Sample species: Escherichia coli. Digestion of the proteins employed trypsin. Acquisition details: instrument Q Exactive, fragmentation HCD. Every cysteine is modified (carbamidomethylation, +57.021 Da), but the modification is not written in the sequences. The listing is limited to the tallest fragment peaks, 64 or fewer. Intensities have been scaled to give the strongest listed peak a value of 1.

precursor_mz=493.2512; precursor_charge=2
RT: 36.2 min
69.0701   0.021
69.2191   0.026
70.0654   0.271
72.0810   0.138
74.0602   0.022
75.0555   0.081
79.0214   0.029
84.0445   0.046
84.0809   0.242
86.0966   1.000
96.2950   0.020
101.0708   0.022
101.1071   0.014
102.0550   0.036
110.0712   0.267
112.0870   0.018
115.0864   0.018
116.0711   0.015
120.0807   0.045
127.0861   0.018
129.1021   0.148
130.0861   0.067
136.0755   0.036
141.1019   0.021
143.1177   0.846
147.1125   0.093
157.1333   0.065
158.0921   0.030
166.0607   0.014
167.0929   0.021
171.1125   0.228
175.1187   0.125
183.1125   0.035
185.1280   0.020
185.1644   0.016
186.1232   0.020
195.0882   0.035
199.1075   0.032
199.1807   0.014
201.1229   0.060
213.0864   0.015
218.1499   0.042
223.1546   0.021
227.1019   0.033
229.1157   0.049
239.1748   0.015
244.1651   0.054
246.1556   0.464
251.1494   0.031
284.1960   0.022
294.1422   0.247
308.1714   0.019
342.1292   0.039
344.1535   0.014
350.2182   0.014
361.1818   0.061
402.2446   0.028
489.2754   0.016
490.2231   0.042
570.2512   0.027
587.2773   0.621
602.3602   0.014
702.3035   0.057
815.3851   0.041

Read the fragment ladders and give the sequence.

A neutral mass of 984.488 Da follows from the precursor at m/z 493.2512 with charge 2+.

y ions read from the C-terminal end; the starting point is water plus a proton (19.018):
y1 175.1187: +156.1009 = R
y2 246.1556: +71.0369 = A
y3 361.1818: +115.0262 = D
y4 490.2231: +129.0413 = E
y5 587.2773: +97.0542 = P
y6 702.3035: +115.0262 = D
y7 815.3851: +113.0816 = L/I
Delta (MH+ - last y): 170.11 = perhaps A + V, or G + L/I (order unknown)

Beginning at a proton (1.007), read the b ions from the N-terminus:
b2 171.1125: +170.1052 = perhaps A + V, or G + L/I (order unknown)
b3 284.1960: +113.0835 = L/I

Together the steps give <gap 170.1052>LDPEDAR, with each open stretch written as its mass. L is written for L/I.

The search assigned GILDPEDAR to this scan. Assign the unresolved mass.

The gap of 170.1052 is GI, calculated 170.106.
Total: 984.488 Da calculated, 984.488 Da from the precursor.

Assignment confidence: near certain
Ions assigned: 86.10 imm(L/I); 143.12 a2; 587.28 y5; 246.16 y2; 70.07 imm(P); 294.14 y5 2+; 171.11 b2; 175.12 y1; 361.18 y3; 201.12 int(LD-CO); 702.30 y6; 229.12 int(LD); 84.04 imm(E-H2O); 490.22 y4; 815.39 y7; 342.13 int(DPE); 102.06 imm(E); 227.10 int(PE); 199.11 int(PE-CO); 158.09 y1-NH3; 570.25 y5-NH3; 284.20 b3; 112.09 imm(R-NH3); 213.09 int(DP); 344.15 y3-NH3